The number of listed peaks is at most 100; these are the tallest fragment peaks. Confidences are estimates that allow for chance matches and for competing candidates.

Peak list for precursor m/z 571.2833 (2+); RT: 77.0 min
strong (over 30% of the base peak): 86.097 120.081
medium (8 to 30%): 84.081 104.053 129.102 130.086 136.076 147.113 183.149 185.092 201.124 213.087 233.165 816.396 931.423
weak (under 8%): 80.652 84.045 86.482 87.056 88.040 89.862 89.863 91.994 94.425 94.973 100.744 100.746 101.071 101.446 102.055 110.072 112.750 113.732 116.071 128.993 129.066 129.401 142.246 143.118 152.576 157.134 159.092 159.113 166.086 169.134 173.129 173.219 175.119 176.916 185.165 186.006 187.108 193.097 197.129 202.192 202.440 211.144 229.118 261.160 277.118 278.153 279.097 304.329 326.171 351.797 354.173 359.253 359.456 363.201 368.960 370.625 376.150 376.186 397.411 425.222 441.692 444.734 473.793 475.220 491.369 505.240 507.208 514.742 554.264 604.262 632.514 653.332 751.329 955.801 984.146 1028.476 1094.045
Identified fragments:
imm(E-H2O): 84.045
imm(K-NH3): 84.081
imm(L/I): 86.097
imm(D): 88.040
imm(E): 102.055
imm(M): 104.053
imm(F): 120.081
y1-H2O: 129.102
y1-NH3: 130.086
imm(Y): 136.076
y1: 147.113
a2: 183.149
int(PD-CO): 185.092
int(VE-CO): 201.124
b2: 211.144
int(PD): 213.087
int(VE): 229.118
int(EF): 277.118
y2: 278.153
int(DY): 279.097
b3: 326.171
int(PDY): 376.150
int(VEF): 376.186
y3: 425.222
int(PDYV): 475.220
int(DYVE): 507.208
y8++: 514.742
y4: 554.264
int(PDYVE): 604.262
y5: 653.332
int(PDYVEF): 751.329
y6: 816.396
y7: 931.423
y8: 1028.476
Assignment: LPDYVEFMK, 99%
Molecular formula: C54H80N10O15S | Theoretical neutral mass: 1140.5525 Da | Precursor mass error: -0.4 ppm | Share of listed intensity explained: 73% | Cleavages seen: 8 of 8 | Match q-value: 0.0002 | Measured neutral mass: 1140.552 Da | Residues the ladder does not order: none

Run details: The proteins were cleaved with trypsin. The instrument in this experiment was Q Exactive.